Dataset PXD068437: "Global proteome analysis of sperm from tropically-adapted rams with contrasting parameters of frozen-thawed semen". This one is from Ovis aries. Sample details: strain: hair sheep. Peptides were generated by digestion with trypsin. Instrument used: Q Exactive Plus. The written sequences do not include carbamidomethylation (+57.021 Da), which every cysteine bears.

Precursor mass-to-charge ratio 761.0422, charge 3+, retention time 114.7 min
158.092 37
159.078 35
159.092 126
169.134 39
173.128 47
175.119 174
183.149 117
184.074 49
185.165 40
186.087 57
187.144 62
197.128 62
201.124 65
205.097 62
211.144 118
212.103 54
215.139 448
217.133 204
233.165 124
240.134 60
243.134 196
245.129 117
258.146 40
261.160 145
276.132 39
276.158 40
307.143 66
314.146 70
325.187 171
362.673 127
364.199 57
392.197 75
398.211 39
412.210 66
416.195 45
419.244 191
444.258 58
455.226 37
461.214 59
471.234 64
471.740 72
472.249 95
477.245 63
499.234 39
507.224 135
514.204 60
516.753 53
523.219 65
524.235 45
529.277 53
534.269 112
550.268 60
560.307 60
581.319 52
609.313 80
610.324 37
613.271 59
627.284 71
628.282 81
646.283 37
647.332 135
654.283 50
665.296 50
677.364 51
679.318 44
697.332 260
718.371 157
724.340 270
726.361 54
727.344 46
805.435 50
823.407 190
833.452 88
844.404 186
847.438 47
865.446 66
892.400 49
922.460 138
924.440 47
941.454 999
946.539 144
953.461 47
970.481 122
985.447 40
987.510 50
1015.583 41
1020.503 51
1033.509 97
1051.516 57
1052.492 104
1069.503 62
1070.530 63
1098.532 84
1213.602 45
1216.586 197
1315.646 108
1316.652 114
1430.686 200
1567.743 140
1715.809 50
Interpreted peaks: 175.119: y(1) +R, 419.244: y(3) +MI, 534.269: y(4) +D, 697.332: y(5) +Y, 844.404: y(6) +F, 941.454: y(7) +P, 471.234: y(7)++, 1069.503: y(8) +Q, 1216.586: y(9) +F, 1315.646: y(10) +V, 1430.686: y(11) +D, 1567.743: y(12) +H, 243.134: b(2) +LE, 158.092: y(1)-NH3, 679.318: y(5)-H2O, 924.440: y(7)-NH3, 1051.516: y(8)-H2O, 1052.492: y(8)-NH3, 215.139: a(2), 325.187: internal PLN, 514.204: internal NFHD, 523.219: internal PFYD, 609.313: internal PLNFH, 724.340: internal PLNFHD, 471.740: y(7)++ iso1, 1316.652: y(10) iso1
Hits:
1) LEPLNFHDVFQPFYDMIR (secure)
Precursor mass error: +0.4 ppm; Intensity explained: 45%; Bond coverage: 12 of 17; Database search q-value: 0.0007; Residues whose order the peaks leave open: L1-E2, P3-F6, M16-I17